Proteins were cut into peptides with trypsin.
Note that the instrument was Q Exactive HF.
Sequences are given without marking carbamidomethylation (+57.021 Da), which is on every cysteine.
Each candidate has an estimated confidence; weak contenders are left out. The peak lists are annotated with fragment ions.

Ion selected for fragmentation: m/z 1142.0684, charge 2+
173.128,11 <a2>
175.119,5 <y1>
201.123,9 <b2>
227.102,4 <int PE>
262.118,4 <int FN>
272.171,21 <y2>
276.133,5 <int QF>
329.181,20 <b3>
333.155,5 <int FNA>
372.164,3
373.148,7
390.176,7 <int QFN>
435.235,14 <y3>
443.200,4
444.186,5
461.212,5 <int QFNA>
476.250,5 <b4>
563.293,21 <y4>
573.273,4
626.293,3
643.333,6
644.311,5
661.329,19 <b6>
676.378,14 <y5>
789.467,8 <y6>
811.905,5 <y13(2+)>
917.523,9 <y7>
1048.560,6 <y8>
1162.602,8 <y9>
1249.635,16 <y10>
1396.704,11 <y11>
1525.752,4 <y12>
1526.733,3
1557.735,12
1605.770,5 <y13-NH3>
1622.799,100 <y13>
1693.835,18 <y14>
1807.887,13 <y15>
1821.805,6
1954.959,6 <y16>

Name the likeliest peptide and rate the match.
#1 SIQFNAPEFSNMQLIQYPR (99%)